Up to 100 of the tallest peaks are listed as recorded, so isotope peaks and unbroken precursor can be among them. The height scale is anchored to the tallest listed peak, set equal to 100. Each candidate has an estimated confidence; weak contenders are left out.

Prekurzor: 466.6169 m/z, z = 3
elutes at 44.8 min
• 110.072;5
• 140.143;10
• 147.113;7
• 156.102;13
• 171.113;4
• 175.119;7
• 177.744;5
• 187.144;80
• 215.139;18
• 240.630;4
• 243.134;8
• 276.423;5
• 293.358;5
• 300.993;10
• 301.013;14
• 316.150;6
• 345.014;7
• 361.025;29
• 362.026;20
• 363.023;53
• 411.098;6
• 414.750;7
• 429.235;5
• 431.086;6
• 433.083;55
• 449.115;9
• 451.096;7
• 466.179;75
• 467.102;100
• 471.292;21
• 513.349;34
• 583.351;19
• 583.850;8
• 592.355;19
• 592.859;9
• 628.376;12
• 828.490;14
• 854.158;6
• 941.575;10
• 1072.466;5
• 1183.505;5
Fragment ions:
m/z 175.119: y1 +R
m/z 513.349: y4 +PIK
m/z 628.376: y5 +D
m/z 828.490: y6 +K[Lactyl]
m/z 414.750: y6^2
m/z 941.575: y7 +L
m/z 471.292: y7^2
m/z 592.355: y9^2 +EL
m/z 215.139: b2 +TI
m/z 583.351: y9-18^2
m/z 187.144: a2
m/z 243.134: internal IE
m/z 316.150: internal K[Lactyl]D
m/z 429.235: internal LK[Lactyl]D
m/z 583.850: y9-18^2 M+1
m/z 592.859: y9^2 M+1
Ranking: {"TIELLK[Lactyl]DPIKR": "good"}
Theoretical neutral mass: 1396.8290 Da
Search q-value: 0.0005
Observed mass: 1396.829 Da

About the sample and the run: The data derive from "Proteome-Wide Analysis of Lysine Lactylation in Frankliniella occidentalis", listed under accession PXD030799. Sample from Frankliniella sp. BIOUG14947-G11. Sample details: material: whole insect; extract: anti-lactyllysine immunoaffinity enrichment. enzyme=trypsin. Measured on Q Exactive HF (HCD).